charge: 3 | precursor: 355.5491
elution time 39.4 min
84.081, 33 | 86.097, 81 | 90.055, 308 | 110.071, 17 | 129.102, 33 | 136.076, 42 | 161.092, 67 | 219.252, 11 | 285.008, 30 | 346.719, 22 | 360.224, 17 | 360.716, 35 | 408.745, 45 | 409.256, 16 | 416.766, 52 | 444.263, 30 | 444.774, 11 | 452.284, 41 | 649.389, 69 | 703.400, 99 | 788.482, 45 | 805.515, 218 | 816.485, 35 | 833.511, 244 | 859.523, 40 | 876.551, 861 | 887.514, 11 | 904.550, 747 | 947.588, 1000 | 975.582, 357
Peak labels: 90.06: y1 +A; 161.09: y2 +A; 649.39: b6; 360.72: b7^2 +A; 833.51: b8 +L; 904.55: b9 +A; 975.58: b10 +A; 703.40: b7-17; 816.49: b8-17; 408.75: b8-17^2; 887.51: b9-17; 444.26: b9-17^2; 805.52: a8; 876.55: a9; 947.59: a10; 86.10: immonium L/I
Suggested sequence: APRAPRALAAA
Assignment confidence: 0.99
Other contenders: none
Chemical formula: C46H81N17O12; Calculated mass: 1063.6251 Da; Bond coverage: 5 of 10; From protein: Tricarboxylate transport protein, mitochondrial (SLC25A1, P53007); Location: 3-13; Protein's organism: Homo sapiens; Residues the ladder does not order: A1-R6

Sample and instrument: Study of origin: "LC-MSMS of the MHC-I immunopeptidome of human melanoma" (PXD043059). Organism of origin: Homo sapiens. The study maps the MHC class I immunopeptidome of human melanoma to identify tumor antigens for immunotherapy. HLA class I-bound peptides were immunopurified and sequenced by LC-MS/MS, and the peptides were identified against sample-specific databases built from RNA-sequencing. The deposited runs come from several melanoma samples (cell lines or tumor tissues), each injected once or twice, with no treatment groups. Digestion protocol: none (no protease). Mass spectrometer: orbitrap.